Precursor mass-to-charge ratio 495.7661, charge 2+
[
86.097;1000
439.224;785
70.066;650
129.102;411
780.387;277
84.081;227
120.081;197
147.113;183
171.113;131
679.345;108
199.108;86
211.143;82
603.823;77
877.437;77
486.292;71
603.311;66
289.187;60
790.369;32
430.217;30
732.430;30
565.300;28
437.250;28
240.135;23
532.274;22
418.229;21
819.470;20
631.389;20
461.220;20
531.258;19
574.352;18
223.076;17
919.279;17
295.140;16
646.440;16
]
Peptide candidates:
- LPTNFEAAK [very high, 99%]
Molecular formula: C45H71N11O14 | Error: -0.6 ppm | Share of listed intensity explained: 89% | Protein match: ATP synthase-coupling factor 6, mitochondrial (atp-4, O16517) | Species: Caenorhabditis elegans | Order not fixed by the main ion series: none
Fragment ions: 70.066 immonium P, 84.081 immonium K-NH3, 86.097 immonium L/I, 120.081 immonium F, 129.102 y1-H2O+, 147.113 y1+, 171.113 int. PT-CO, 199.108 int. PT, 211.143 b2+, 289.187 y3+, 418.229 y4+, 430.217 y8-H2O++, 439.224 y8++, 565.300 y5+, 679.345 y6+, 780.387 y7+, 877.437 y8+

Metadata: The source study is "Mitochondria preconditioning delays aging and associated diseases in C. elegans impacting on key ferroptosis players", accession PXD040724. Material from Caenorhabditis elegans was analysed. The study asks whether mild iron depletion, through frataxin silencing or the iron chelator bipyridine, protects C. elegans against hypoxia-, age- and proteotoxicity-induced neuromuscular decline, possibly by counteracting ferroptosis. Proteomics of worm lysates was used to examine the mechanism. Sample conditions: material: whole worms; extract: tryptic digest of worm lysate. Digestion was done with trypsin. Mass spectrometer: Q Exactive.